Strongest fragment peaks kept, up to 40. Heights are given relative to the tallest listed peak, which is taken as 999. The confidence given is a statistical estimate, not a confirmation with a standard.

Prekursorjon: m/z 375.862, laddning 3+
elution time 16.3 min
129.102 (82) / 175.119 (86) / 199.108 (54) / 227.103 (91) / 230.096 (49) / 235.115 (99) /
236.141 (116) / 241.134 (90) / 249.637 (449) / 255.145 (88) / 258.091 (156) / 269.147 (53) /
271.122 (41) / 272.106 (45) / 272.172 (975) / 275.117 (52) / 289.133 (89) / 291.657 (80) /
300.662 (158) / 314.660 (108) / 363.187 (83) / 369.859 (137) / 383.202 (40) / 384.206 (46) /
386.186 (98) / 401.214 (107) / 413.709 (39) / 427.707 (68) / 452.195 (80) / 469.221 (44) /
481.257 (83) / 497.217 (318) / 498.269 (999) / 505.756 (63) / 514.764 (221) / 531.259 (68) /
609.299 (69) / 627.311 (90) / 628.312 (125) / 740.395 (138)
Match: PC[Carbamidomethyl]KLEPEPR 0.99
Chemical formula: C48H80N14O15S
Calculated monoisotopic mass: 1124.5648 Da
Neutral mass: 1124.564 Da
Order taken from the database: none
Labelled peaks: 498.269 y4, 272.172 y2, 249.637 y4(2+), 514.764 y8(2+), 258.091 b2, 740.395 y6, 369.859 p-18(3+), 628.312 b5, 314.660 b5(2+), 401.214 y3, 386.186 b3, 227.103 int. EP, 627.311 y5, 241.134 b4-18(2+), 289.133 int. C[Carbamidomethyl]K, 255.145 y2-17, 175.119 y1, 363.187 b6(2+), 481.257 b4-18, 609.299 y5-18, 531.259 int. C[Carbamidomethyl]KLE, 427.707 b7(2+), 505.756 y8-18(2+), 199.108 int. EP-28, 230.096 a2, 383.202 y3-18

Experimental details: Recorded for this sample: run type: standard. Peptides were fragmented with HCD. No biological sample was used; the peptides were synthesised.